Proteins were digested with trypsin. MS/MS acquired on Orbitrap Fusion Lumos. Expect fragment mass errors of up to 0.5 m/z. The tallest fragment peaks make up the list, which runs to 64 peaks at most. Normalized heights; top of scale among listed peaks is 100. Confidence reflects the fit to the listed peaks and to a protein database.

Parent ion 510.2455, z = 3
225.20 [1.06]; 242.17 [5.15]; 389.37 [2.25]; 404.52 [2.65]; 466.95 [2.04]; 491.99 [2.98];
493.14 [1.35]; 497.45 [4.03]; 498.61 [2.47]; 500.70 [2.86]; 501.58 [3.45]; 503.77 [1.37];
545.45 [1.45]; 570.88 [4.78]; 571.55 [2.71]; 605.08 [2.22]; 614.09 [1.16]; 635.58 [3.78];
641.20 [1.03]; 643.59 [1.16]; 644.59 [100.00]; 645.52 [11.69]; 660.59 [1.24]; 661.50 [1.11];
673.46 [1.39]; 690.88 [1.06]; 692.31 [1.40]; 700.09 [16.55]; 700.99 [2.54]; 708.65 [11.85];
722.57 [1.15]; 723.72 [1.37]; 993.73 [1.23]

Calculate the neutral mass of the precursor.
1527.715 Da, from (m/z − 1.00728) × 3.

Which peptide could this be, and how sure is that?
IQFFADFDGGFHK (99%)

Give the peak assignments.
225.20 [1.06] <?>; 242.17 [5.15] <b_2>; 389.37 [2.25] <b_3>; 404.52 [2.65] <y_7²⁺>; 466.95 [2.04] <?>; 491.99 [2.98] <?>;
493.14 [1.35] <?>; 497.45 [4.03] <y_9²⁺>; 498.61 [2.47] <?>; 500.70 [2.86] <?>; 501.58 [3.45] <?>; 503.77 [1.37] <?>;
545.45 [1.45] <?>; 570.88 [4.78] <y_10²⁺>; 571.55 [2.71] <?>; 605.08 [2.22] <?>; 614.09 [1.16] <?>; 635.58 [3.78] <y_11-H2O²⁺>;
641.20 [1.03] <?>; 643.59 [1.16] <?>; 644.59 [100.00] <y_11²⁺>; 645.52 [11.69] <?>; 660.59 [1.24] <?>; 661.50 [1.11] <?>;
673.46 [1.39] <?>; 690.88 [1.06] <?>; 692.31 [1.40] <?>; 700.09 [16.55] <?>; 700.99 [2.54] <?>; 708.65 [11.85] <y_12²⁺>;
722.57 [1.15] <b_6>; 723.72 [1.37] <?>; 993.73 [1.23] <?>

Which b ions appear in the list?
b2, b3 and b6.